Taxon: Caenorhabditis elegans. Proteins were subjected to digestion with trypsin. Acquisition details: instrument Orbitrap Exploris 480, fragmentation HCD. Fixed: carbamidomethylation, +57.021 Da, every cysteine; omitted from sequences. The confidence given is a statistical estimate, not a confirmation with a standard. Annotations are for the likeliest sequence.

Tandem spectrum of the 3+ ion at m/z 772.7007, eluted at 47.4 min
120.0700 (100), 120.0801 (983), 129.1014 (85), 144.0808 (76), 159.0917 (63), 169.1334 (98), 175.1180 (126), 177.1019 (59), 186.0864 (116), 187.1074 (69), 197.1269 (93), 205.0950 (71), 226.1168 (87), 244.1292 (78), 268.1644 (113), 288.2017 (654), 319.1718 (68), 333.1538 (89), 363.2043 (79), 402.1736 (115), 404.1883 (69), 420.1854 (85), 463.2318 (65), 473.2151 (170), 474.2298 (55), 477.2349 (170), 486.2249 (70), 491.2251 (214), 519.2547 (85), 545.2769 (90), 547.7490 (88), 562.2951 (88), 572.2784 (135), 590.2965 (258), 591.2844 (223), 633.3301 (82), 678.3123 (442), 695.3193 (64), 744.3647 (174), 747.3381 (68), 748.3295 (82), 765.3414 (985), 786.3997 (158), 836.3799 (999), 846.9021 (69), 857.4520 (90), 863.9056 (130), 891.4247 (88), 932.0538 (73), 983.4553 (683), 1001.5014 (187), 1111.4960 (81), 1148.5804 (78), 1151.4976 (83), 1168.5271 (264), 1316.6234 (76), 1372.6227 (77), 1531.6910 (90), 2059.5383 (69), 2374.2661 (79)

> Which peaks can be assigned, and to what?
175.1180 y1, 319.1718 y3, 477.2349 y5, 591.2844 y6, 678.3123 y7, 765.3414 y8, 836.3799 y9, 983.4553 y10, 1111.4960 y11, 1168.5271 y12, 1372.6227 y14, 863.9056 y18++, 187.1074 b2, 244.1292 b3, 519.2547 b6, 590.2965 b7, 786.3997 b9, 857.4520 b10, 1001.5014 b12, 1148.5804 b13, 747.3381 y8-H2O, 748.3295 y8-NH3, 547.7490 y11-NH3++, 1151.4976 y12-NH3, 226.1168 b3-H2O, 572.2784 b7-H2O, 1316.6234 b15-NH3, 562.2951 a7, 169.1334 PV-CO internal, 177.1019 GF-CO internal, 186.0864 GQ internal, 197.1269 PV internal, 205.0950 GF internal, 268.1644 APV internal, 333.1538 FGQ internal, 404.1883 GQFA internal, 120.0801 imm. F

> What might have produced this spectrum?
#1 VSGFGAAPVASGFGQFASSNGTSGR (0.90)

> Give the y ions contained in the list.
y1, y3, y5, y6, y7, y8, y9, y10, y11, y12, y14 and y18.